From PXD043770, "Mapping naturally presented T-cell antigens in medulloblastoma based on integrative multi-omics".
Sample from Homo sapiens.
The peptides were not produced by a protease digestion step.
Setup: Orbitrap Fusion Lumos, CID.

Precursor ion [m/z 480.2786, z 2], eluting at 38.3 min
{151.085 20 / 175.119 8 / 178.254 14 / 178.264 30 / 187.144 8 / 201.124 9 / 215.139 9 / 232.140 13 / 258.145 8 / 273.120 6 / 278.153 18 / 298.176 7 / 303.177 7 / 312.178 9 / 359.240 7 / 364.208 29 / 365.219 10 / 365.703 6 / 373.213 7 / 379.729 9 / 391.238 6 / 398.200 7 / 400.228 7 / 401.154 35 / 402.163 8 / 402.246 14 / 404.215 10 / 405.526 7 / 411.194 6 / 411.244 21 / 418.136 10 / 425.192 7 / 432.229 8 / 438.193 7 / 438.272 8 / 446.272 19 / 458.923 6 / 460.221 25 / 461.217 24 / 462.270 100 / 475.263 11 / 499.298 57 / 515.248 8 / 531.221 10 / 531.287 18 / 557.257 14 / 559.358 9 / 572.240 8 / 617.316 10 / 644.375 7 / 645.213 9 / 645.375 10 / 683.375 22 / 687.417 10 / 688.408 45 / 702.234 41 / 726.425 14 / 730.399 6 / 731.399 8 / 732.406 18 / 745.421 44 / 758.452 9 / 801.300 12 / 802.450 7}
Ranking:
- LTTLEVAGR (0.99)
PTMs: none; Chemical formula: C41H74N12O14; Monoisotopic mass: 958.5447 Da; Intensity explained: 18%; Source protein: Ubiquitin-like FUBI-ribosomal protein eS30 fusion protein (FAU, P62861); Protein positions: 62-70; Neutral mass: 958.543 Da; Residues the ladder does not order: L1-T2
Assignments: 175.119 [y1], 232.140 [y2], 303.177 [y3], 402.246 [y4], 531.287 [y5], 644.375 [y6], 745.421 [y7], 373.213 [y7^2], 215.139 [b2], 364.208 [y7-H2O^2], 298.176 [b3-H2O], 187.144 [a2]